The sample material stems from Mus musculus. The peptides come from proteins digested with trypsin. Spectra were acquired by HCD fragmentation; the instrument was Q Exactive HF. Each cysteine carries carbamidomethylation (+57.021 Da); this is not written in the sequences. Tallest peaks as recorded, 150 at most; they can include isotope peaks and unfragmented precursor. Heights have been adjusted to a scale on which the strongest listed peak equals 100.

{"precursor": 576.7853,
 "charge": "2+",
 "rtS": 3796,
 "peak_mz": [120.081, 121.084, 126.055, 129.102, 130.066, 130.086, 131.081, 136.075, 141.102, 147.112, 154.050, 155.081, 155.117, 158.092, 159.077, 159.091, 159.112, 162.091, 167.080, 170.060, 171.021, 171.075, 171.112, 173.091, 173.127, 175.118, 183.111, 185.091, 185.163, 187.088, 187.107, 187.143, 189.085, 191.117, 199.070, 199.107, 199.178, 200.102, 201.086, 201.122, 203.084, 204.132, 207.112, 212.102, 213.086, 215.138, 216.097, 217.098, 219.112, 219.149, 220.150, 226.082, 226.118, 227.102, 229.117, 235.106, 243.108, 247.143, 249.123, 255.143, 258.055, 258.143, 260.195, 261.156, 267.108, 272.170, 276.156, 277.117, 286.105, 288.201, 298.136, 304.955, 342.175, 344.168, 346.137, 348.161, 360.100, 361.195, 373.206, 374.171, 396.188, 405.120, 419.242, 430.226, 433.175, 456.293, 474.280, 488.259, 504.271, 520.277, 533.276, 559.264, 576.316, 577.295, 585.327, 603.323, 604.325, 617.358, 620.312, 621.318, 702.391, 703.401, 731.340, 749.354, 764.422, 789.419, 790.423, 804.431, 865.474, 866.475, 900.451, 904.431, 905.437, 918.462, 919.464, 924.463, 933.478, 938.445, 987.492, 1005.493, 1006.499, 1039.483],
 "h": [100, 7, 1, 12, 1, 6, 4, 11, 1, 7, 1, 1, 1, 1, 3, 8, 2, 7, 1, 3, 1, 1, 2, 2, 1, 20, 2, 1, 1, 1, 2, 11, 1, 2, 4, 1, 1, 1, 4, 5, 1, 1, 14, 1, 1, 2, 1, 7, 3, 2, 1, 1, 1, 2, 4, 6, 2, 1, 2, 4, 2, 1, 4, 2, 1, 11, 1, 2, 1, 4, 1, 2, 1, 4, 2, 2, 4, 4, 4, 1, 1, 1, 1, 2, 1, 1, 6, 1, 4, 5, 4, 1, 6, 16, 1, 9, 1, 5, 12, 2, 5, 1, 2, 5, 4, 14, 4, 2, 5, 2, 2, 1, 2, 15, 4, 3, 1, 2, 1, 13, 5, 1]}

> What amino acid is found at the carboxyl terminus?
R, that is, arginine.

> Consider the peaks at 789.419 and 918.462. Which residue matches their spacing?
The residue matching the gap of 129.043 is glutamate (E), residue mass 129.043.

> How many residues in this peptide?
Length: 9 residues.

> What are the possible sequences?
FSESVELWR [very strong]

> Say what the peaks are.
y1 175.118
y2 361.195
y3 474.280
y4 603.323
y5 702.391
y6 789.419
y7 918.462
y8 1005.493
b2 235.106
y1-NH3 158.092
y2-NH3 344.168
y7-H2O 900.451
y8-H2O 987.492
b2-H2O 217.098
b3-H2O 346.137
a2 207.112
internal SV-CO 159.112
internal SV 187.107
internal VE-CO 201.122
internal VE 229.117
imm. F 120.081
imm. W 159.091
imm. F iso1 121.084
y4 iso1 604.325
y5 iso1 703.401
y6 iso1 790.423
y7 iso1 919.464
y8 iso1 1006.499
Another precursor seems to contribute: SAQTFLSEIR, 2+, precursor 576.30. Ions: b2 159.077, y2 288.201, y4 504.271, y5 617.358, y6 764.422, y7 865.474